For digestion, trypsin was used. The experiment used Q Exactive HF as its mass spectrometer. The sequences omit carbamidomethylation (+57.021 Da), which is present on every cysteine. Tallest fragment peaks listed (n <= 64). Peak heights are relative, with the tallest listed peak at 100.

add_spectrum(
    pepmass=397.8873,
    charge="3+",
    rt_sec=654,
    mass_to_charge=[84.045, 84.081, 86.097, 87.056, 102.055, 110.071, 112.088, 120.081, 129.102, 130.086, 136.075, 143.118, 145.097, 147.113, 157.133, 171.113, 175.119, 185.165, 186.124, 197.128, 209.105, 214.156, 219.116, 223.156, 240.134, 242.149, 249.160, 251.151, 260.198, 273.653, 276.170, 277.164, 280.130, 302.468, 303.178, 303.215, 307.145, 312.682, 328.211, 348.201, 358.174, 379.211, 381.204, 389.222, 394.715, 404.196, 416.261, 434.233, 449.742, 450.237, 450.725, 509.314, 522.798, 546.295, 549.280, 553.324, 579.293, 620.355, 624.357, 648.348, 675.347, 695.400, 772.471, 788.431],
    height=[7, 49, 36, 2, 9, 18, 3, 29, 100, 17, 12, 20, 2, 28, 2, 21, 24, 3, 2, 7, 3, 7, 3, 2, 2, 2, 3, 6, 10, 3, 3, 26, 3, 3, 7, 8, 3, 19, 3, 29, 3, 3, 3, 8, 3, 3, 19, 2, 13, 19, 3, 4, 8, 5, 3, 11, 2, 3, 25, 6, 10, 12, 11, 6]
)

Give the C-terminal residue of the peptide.
Arginine, symbol R.

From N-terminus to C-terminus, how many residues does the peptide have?
A total of 9 residues.

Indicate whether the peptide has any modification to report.
None.

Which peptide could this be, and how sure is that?
* FKQIENEKR	99%

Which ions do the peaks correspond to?
Imm-E-18 (84.05) | Imm-K-17 (84.08) | Imm-L/I (86.10) | Imm-N (87.06) | Imm-E (102.06) | Imm-R-17 (112.09) | Imm-F (120.08) | y1 (175.12) | y4^2 (273.65) | b2 (276.17) | y2 (303.22) | y6^2 (394.72) | y7-18^2 (449.74) | y7-17^2 (450.24) | y8^2 (522.80) | y4 (546.30) | y5 (675.35) | y6 (788.43)
Likely co-fragmented peptide: VAAHLQR, 2+, precursor 397.74. Ions: b2 (171.11) | b3 (242.15) | y2 (303.18) | b4 (379.21) | y3 (416.26) | y4 (553.32) | b6 (620.36) | y5 (624.36) | y6 (695.40)